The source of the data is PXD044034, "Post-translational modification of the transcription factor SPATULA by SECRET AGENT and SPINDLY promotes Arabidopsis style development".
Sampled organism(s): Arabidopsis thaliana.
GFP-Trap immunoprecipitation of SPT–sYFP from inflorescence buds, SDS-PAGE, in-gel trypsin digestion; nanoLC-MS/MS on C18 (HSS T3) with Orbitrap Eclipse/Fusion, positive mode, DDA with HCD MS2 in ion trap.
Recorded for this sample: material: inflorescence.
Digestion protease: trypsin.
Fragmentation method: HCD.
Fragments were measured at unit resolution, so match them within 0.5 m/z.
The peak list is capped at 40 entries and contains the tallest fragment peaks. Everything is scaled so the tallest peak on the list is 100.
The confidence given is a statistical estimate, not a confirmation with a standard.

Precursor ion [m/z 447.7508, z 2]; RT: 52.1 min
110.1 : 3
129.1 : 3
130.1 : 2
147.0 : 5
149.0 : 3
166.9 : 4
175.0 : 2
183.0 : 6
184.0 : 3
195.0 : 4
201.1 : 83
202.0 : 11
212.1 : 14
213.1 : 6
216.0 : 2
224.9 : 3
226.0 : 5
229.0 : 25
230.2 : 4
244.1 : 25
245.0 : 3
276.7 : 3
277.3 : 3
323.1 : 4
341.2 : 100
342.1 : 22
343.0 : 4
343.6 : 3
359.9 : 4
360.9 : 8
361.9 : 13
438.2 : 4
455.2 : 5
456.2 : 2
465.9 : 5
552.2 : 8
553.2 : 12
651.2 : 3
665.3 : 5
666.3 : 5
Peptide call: DLLPN[Deamidated]PPK
Estimated confidence: good, 90%
Alternatives: none close
Elemental formula: C41H67N9O13 | Monoisotopic mass: 893.4858 Da | Mass error: +1.4 ppm | Cleavages seen: 5 of 7 | Protein: Maltose/maltodextrin-binding periplasmic protein (malE, P0AEX9) | Taxon: Escherichia coli
Peak identities:
110.1 : 3 unassigned
129.1 : 3 y1-H2O
130.1 : 2 unassigned
147.0 : 5 y1
149.0 : 3 unassigned
166.9 : 4 unassigned
175.0 : 2 unassigned
183.0 : 6 unassigned
184.0 : 3 unassigned
195.0 : 4 unassigned
201.1 : 83 a2
202.0 : 11 unassigned
212.1 : 14 b2-NH3
213.1 : 6 unassigned
216.0 : 2 unassigned
224.9 : 3 unassigned
226.0 : 5 unassigned
229.0 : 25 b2
230.2 : 4 unassigned
244.1 : 25 y2
245.0 : 3 unassigned
276.7 : 3 unassigned
277.3 : 3 unassigned
323.1 : 4 y3-H2O
341.2 : 100 y3
342.1 : 22 b3
343.0 : 4 unassigned
343.6 : 3 unassigned
359.9 : 4 unassigned
360.9 : 8 unassigned
361.9 : 13 unassigned
438.2 : 4 y4-H2O
455.2 : 5 unassigned
456.2 : 2 unassigned
465.9 : 5 unassigned
552.2 : 8 unassigned
553.2 : 12 y5
651.2 : 3 b6
665.3 : 5 unassigned
666.3 : 5 unassigned